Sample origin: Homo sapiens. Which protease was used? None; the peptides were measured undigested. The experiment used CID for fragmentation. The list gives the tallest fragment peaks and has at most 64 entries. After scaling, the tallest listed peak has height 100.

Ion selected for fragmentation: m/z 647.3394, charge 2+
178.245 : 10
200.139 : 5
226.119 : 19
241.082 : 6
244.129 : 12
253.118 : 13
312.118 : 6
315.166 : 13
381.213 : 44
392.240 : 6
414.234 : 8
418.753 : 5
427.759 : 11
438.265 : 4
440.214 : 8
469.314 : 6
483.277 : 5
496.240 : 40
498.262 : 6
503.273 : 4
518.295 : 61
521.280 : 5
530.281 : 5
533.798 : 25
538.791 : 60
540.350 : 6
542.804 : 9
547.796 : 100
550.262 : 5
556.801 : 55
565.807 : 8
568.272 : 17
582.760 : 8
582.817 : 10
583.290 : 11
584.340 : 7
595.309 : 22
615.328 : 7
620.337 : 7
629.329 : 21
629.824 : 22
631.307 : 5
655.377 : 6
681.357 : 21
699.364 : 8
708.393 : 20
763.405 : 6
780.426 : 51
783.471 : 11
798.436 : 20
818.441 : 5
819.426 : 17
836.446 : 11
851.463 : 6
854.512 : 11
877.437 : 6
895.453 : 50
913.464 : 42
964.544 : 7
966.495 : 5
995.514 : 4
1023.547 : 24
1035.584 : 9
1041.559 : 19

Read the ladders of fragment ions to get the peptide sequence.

The precursor appears at m/z 647.3394 with charge 2+; its neutral mass is 1292.664 Da.

With water plus a proton (19.018) as the starting point, the y ladder from the C-terminus reads:
y2 253.118: +234.100 = possibly A + Y, or F + S, or H + P (order not shown)
y3 381.213: +128.095 = K
y4 496.240: +115.027 = D
y5 595.309: +99.069 = V
y6 708.393: +113.084 = L/I
y7 836.446: +128.053 = Q
y8 964.544: +128.098 = K
y9 1035.584: +71.040 = A
Going from the last y ion to the whole peptide (MH+): 258.09 = tentatively E + E

b ladder (N-terminus first), start = proton (1.007):
b 699.364: +698.357 = a gap, not read here
b 798.436: +99.072 = V
b 913.464: +115.028 = D
b 1041.559: +128.095 = K
How far from the last b ion to MH+ minus water? 234.10 = possibly A + Y, or F + S, or H + P (order not shown)

These steps get as far as (258.09 Da)AKQLVDK(234.100 Da), leaving the gaps open. Mass does not tell L from I, so L stands for either.

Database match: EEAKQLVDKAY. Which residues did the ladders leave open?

EE weighs 258.085, for the gap of 258.09.
AY weighs 234.100, for the gap of 234.100.
Its calculated mass is 1292.661 Da, and the precursor gives 1292.664.

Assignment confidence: high
Assigned peaks:
200.139 → int(AK)
241.082 → b2-H2O
244.129 → int(DK)
253.118 → y2
312.118 → b3-H2O
315.166 → int(DKA)
381.213 → y3
414.234 → int(VDKA)
440.214 → b4-H2O
469.314 → int(KQLV)
496.240 → y4
518.295 → y9²⁺
521.280 → b9²⁺
547.796 → b10-H2O²⁺
556.801 → b10²⁺
568.272 → b5-H2O
582.817 → y10²⁺
595.309 → y5
681.357 → b6-H2O
699.364 → b6
708.393 → y6
780.426 → b7-H2O
798.436 → b7
818.441 → y7-H2O
819.426 → y7-NH3
836.446 → y7
895.453 → b8-H2O
913.464 → b8
964.544 → y8
1023.547 → b9-H2O
1035.584 → y9
1041.559 → b9